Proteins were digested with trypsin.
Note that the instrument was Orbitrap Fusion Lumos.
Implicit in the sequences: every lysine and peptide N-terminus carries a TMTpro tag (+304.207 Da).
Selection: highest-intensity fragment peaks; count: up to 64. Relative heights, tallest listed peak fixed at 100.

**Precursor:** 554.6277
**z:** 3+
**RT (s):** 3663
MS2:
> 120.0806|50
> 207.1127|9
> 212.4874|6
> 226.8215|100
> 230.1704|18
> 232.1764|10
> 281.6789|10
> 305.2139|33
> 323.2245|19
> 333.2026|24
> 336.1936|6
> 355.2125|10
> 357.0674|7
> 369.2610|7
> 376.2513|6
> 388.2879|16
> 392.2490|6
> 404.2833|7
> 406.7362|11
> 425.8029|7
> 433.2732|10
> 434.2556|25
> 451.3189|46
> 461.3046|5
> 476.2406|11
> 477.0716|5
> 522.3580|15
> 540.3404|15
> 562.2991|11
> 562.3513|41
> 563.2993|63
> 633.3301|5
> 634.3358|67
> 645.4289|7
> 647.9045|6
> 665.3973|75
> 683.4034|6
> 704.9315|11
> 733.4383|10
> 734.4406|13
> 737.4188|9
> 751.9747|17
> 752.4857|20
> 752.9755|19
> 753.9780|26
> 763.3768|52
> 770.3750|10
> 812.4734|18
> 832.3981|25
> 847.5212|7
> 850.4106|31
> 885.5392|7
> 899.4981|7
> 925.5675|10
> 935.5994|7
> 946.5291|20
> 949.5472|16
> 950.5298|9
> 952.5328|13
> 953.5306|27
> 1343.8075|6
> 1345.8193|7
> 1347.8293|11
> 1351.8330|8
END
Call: EEAESFMT(-18.01)K
Reliability: 85%
Other possibilities: another sequence or form (15%)
Chemical formula: C61[13C]14H118N12[15N]4O23S; Intensity explained: 43%; Order not shown by the fragments: M7-T8
Identified fragments: 120.0806 imm. F; 305.2139 intact tag; 333.2026 y3^2; 406.7362 y4^2; 434.2556 b1; 451.3189 y1; 563.2993 b2; 634.3358 b3; 665.3973 y3; 763.3768 b4; 832.3981 b5-H2O; 850.4106 b5; 899.4981 y5